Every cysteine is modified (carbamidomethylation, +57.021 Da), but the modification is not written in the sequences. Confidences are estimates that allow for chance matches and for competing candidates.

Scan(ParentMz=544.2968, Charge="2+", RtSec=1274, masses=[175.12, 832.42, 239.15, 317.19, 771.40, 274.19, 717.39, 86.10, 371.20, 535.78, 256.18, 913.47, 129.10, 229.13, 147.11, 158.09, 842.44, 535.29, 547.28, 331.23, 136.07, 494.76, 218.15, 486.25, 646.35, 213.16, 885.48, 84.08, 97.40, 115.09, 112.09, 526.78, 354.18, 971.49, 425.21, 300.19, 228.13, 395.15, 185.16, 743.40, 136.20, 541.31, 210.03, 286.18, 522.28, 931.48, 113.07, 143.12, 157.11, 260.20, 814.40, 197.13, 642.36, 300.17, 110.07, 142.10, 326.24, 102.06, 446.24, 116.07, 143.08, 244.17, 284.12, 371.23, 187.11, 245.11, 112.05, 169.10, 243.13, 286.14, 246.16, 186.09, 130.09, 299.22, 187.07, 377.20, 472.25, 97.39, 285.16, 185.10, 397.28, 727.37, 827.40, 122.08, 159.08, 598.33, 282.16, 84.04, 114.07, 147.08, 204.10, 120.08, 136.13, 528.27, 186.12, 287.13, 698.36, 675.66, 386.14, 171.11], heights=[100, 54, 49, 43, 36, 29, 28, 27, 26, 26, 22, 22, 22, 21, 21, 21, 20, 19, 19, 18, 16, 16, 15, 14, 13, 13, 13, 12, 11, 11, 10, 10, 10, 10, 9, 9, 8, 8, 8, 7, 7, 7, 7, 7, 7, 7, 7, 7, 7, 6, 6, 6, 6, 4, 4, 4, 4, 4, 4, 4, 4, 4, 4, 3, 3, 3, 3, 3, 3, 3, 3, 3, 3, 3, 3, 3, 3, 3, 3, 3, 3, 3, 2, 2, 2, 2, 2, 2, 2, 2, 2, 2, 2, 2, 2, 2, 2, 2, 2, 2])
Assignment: VRDAVTEAAR
Conf.: 99%
Modifications: none
Bond coverage: 9 of 9
Measured neutral mass: 1086.579 Da
Residues the ladder does not order: none
Peaks accounted for:
175.12: y1+
246.16: y2+
317.19: y3+
446.24: y4+
547.28: y5+
646.35: y6+
717.39: y7+
832.42: y8+
494.76: y9++
256.18: b2+
371.20: b3+
541.31: b5+
642.36: b6+
771.40: b7+
842.44: b8+
913.47: b9+
157.11: y1-H2O+
158.09: y1-NH3+
229.13: y2-NH3+
300.17: y3-NH3+
814.40: y8-H2O+
971.49: y9-NH3+
486.25: y9-NH3++
239.15: b2-NH3+
354.18: b3-NH3+
425.21: b4-NH3+
377.20: b7-H2O++
743.40: a7+
885.48: a9+
535.29: parent-H2O++
535.78: parent-NH3++
115.09: internal AA-CO
143.08: internal AA
143.12: internal AV-CO
159.08: internal DA-CO
171.11: internal AV
187.07: internal DA
286.14: internal DAV
84.04: immonium E-H2O
102.06: immonium E
112.09: immonium R-NH3

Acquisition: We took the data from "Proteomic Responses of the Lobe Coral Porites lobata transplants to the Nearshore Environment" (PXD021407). The analysed material came from Porites lobata. Coral host S9 fraction in 6 M urea, centrifuged to remove zooxanthellae; reduced, alkylated, trypsin-digested; nanoLC C18 (5-35% acetonitrile, 90 min) on Q Exactive, top-20 DDA, triplicate injections, QC every 5th injection. Sample conditions: material: coral fragment; extract: host S9 post-mitochondrial protein fraction, tryptic digest. Cleaved with trypsin. Mass spectrometer: Q Exactive. Fragmentation method: HCD.